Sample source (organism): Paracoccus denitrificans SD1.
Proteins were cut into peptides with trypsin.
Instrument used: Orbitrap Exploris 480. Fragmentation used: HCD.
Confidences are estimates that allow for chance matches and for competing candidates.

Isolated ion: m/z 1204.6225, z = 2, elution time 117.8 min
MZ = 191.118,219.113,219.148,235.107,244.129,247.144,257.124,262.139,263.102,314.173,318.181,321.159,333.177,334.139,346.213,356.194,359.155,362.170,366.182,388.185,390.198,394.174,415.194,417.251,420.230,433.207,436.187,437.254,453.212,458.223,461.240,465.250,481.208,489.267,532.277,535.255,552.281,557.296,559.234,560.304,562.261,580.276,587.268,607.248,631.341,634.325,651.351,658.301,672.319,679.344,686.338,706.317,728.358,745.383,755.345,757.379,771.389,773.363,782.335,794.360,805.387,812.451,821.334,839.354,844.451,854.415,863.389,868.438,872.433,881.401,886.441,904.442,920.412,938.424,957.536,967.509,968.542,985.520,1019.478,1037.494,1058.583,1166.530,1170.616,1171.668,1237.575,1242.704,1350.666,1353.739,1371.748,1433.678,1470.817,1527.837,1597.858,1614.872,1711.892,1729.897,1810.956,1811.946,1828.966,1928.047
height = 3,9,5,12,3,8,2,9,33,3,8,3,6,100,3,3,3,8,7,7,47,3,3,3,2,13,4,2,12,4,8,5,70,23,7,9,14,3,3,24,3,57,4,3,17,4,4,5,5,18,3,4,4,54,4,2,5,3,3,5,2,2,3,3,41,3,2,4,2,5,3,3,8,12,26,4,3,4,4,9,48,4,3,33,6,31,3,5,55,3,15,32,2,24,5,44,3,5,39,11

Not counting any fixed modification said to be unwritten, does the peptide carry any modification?
None.

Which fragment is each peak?
334.139 [b3], 481.208 [b4], 580.276 [b5], 1371.748 [y14], 745.383 [y8], 1058.583 [y11], 390.198 [y4], 1729.897 [y18], 844.451 [y9], 1828.966 [y19], 263.102 [b2], 1171.668 [y12], 1527.837 [y16], 1242.704 [y13], 957.536 [y10], 1614.872 [y17], 560.304 [y6], 489.267 [y5], 679.344 [b6], 631.341 [y7], 1470.817 [y15], 552.281 [a5], 235.107 [a2], 938.424 [b9], 453.212 [a4], 1928.047 [y20], 219.113 [FA internal], 262.139 [y2], 1037.494 [b10], 318.181 [AFV internal], 920.412 [b9-H2O], 247.144 [FV internal], 461.240 [FVVD internal], 366.182 [FAF internal], 1237.575 [b12], 333.177 [y3], 881.401 [b8], 1811.946 [y19-NH3], 219.148 [FV-CO internal], 465.250 [FAFV internal], 1711.892 [y18-H2O], 1353.739 [y14-H2O], 1166.530 [b11], 1019.478 [b10-H2O], 651.351 [a6], 728.358 [y8-NH3], 314.173 [VVD internal], 562.261 [b5-H2O], 346.213 [FVV internal], 1810.956 [y19-H2O], 417.251 [AFVV internal], 191.118 [FA-CO internal], 359.155 [VDSG internal], 356.194 [VNAA internal], 1350.666 [b13], 244.129 [y2-H2O], 863.389 [b8-H2O], 257.124 [NAA internal]

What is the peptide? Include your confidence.
DFAFVVDSGVEALTLVNAAVGADK, 0.99

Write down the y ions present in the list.
y2, y3, y4, y5, y6, y7, y8, y9, y10, y11, y12, y13, y14, y15, y16, y17, y18, y19 and y20.